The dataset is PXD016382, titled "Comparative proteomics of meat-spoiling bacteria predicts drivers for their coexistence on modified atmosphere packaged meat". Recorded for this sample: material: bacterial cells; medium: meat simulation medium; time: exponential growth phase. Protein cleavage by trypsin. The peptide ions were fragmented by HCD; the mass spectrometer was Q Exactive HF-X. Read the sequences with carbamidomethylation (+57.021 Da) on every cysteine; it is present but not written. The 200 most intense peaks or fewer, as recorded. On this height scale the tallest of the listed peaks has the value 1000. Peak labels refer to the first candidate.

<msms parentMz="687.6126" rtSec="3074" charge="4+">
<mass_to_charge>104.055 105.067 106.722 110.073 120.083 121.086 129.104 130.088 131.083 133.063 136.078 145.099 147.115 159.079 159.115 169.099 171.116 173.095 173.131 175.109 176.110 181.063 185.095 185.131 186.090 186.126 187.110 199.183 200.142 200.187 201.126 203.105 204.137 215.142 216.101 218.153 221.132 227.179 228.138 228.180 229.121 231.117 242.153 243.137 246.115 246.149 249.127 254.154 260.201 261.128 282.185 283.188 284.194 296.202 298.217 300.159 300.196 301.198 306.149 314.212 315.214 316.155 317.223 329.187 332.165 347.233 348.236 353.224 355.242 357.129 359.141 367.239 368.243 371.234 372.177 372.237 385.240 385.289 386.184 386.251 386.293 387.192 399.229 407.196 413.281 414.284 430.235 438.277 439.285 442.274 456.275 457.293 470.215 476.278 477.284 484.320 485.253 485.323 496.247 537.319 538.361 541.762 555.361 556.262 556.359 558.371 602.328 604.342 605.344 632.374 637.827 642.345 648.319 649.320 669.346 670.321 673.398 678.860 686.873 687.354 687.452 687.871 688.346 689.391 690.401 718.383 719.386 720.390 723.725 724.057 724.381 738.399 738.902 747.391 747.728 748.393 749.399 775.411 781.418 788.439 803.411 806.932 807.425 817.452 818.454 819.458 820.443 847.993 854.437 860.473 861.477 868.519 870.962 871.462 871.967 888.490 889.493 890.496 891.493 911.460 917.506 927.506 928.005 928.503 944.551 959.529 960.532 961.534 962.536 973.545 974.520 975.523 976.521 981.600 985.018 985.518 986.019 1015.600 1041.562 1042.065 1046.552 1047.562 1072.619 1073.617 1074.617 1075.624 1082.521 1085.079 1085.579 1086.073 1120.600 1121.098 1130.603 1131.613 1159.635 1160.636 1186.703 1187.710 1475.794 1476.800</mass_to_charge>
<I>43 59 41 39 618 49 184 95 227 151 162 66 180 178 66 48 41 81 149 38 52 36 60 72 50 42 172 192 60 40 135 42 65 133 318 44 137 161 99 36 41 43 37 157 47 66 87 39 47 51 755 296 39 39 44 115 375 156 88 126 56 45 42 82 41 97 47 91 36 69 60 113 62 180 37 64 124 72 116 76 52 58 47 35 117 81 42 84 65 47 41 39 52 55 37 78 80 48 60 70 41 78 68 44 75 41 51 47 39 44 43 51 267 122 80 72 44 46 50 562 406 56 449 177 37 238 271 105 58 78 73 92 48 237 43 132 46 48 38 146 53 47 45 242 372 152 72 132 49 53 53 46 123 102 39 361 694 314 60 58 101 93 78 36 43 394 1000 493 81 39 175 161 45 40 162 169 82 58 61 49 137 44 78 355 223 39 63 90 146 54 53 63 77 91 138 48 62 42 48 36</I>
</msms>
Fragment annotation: y1 +K (147.115), y2 +G (204.137), y3 +L (317.223), y3^2 (159.115), y5 +IQ (558.371), y6 +D (673.398), y9 +GKN(+0.98) (973.545), y13 (1475.794), y13^2 (738.399), y14^2 +H (806.932), y16^2 +GA (870.962), y17^2 +L (927.506), y18^2 +D (985.018), y19^2 +I (1041.562), y20^2 +S (1085.079), y20^3 (723.725), y21^2 +A (1120.600), b2 +SA (159.079), b3 +F (306.149), b4 +T (407.196), y1-H2O (129.104), y1-NH3 (130.088), y2-H2O (186.126), y2-NH3 (187.110), y3-NH3 (300.196), a2 (131.083), int(LGA) (242.153), int(SID) (316.155), int(IQL) (355.242), int(ASID) (387.192), int(IDLG) (399.229), immonium H (110.073), immonium F (120.083), immonium Y (136.078), immonium F isotope (121.086), y3-NH3 isotope (301.198), y20^3 isotope (724.057), y13^2 isotope (738.902), y16^2 isotope (871.462), y16^2 2nd isotope (871.967), y17^2 isotope (928.005), y17^2 2nd isotope (928.503), y18^2 isotope (985.518), y18^2 2nd isotope (986.019), y19^2 isotope (1042.065), y20^2 isotope (1085.579), y20^2 2nd isotope (1086.073), y21^2 isotope (1121.098), y13 isotope (1476.800)
Putative IDs:
#1 SAFTTASIDLGAHPEYLGKN(+0.98)DIQLGK, 75%
#2 SAFTTASIDLGAHPEYLGKNDIQ(+0.98)LGK, 10%
Positional isomers that this scan does not fully resolve.
Source protein: Ornithine carbamoyltransferase (argF, A0AAW8R9Z6)
Protein positions: 63-88
Taxon: Carnobacterium divergens
Measured neutral mass: 2746.421 Da